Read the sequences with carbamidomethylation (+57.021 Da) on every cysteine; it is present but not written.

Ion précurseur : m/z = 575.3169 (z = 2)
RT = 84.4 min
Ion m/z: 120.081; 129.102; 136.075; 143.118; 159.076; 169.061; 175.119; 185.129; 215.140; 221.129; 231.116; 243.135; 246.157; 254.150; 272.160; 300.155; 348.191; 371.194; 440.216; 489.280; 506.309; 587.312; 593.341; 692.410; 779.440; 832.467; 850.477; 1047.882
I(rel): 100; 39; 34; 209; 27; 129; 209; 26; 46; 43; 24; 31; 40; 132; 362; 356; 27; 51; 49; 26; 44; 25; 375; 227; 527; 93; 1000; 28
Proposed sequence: [+42.0106]-SGIASVSFLAR (99%)
Modified residues: acetylation on the N-terminus | Calculated monoisotopic mass: 1148.6190 Da | Backbone bonds with an ion: 7 of 10 | Protein: NADH dehydrogenase [ubiquinone] 1 beta subcomplex subunit 9 (A0A3Q7ETU1) | Measured neutral mass: 1148.619 Da
Fragment ions: 175.119 (y1) | 246.157 (y2) | 506.309 (y4) | 593.341 (y5) | 692.410 (y6) | 779.440 (y7) | 850.477 (y8) | 300.155 (b3) | 371.194 (b4) | 489.280 (y4-NH3) | 832.467 (y8-H2O) | 169.061 (b2-H2O) | 440.216 (b5-H2O) | 159.076 (a2) | 272.160 (a3) | 185.129 (int IA) | 348.191 (int SFL) | 120.081 (immonium F)

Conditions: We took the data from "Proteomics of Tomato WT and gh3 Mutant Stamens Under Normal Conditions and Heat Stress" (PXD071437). The sample comes from Solanum lycopersicum. Recorded for this sample: strain: Micro-Tom; material: stamens from 10 mm floral buds. Peptides were produced with trypsin as the protease. What were the spectra measured on? Q Exactive.